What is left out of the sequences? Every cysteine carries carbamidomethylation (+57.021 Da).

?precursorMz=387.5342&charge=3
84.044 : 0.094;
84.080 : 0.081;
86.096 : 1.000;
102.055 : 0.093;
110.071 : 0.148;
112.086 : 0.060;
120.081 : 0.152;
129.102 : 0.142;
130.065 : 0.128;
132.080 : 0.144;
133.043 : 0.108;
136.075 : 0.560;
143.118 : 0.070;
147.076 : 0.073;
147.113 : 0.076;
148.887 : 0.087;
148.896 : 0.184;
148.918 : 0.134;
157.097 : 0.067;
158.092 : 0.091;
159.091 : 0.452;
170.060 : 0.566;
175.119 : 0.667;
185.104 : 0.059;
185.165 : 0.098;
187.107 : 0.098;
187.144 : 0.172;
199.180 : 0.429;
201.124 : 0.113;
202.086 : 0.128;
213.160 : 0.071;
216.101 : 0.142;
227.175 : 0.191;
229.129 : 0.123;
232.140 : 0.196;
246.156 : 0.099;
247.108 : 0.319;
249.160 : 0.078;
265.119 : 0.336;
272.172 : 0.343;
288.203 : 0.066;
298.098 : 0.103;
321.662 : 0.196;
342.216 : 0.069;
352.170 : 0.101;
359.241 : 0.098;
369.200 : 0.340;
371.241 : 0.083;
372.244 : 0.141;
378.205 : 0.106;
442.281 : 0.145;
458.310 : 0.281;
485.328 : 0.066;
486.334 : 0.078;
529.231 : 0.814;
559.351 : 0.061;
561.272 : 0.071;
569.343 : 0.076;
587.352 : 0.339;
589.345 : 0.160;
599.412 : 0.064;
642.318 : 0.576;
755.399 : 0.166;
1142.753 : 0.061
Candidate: EYLLLCHGR
Confidence: 0.99
PTMs: only the fixed ones | Error: -0.0 ppm | Share of listed intensity explained: 52% | Bond coverage: 6 of 8 | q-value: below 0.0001 | Protein: RNA pseudouridine synthase superfamily protein (TGME49_306660, S8EVM2) | Protein positions: 4797-4805 | Taxon: Toxoplasma gondii
Annotated peaks: 84.04 -> E-H2O immonium, 86.10 -> L/I immonium, 102.06 -> a(1), 110.07 -> H immonium, 112.09 -> R-NH3 immonium, 133.04 -> C(cam) immonium, 136.08 -> Y immonium, 158.09 -> y(1)-NH3, 175.12 -> y(1), 185.10 -> y(3)²⁺, 199.18 -> int LL-CO, 227.18 -> int LL, 232.14 -> y(2), 265.12 -> y(4)²⁺, 298.10 -> int CH, 321.66 -> y(5)²⁺, 352.17 -> y(3)-NH3, 369.20 -> y(3), 378.21 -> y(6)²⁺, 529.23 -> y(4), 642.32 -> y(5), 755.40 -> y(6)

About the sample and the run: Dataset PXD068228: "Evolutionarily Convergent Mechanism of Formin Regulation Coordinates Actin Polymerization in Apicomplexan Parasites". In terms of species, the sample is from Toxoplasma gondii ME49. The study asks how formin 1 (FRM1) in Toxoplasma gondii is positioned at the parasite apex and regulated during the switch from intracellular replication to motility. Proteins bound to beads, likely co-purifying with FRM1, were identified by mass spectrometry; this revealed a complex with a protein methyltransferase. Sample conditions: strain: ME49; extract: in-gel tryptic digest. The digestion used trypsin. Tandem mass spectra were obtained on Orbitrap Eclipse.